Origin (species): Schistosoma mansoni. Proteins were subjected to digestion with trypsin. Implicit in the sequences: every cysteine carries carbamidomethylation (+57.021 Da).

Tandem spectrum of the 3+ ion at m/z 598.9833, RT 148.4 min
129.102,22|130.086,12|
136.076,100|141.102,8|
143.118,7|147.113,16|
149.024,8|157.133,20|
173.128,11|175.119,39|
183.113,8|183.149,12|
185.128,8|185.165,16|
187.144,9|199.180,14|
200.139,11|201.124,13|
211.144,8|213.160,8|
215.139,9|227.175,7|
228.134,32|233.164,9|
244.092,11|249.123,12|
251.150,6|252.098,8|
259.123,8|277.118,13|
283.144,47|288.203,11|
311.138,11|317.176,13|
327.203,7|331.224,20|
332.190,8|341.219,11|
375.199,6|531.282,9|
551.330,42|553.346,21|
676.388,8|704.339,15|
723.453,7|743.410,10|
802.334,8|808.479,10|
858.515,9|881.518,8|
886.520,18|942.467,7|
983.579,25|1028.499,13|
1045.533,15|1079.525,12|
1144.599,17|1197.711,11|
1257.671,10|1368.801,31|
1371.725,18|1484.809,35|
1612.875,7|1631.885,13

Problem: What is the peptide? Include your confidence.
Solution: YFLNLVLLDEEDRR
Probability: 99%
Other candidates: n/a

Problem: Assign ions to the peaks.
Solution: y1 = 175.119, y2 = 331.224, y5 = 704.339, y8 = 1045.533, y9 = 1144.599, y10 = 1257.671, y11 = 1371.725, y12 = 1484.809, y13 = 1631.885, b2 = 311.138, y6-NH3 = 802.334, y8-NH3 = 1028.499, a2 = 283.144, NLV internal = 327.203, LNL internal = 341.219, immonium Y = 136.076

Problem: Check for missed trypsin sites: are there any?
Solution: 1, namely after R13.

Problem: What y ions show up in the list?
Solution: y1, y2, y5, y8, y9, y10, y11, y12 and y13.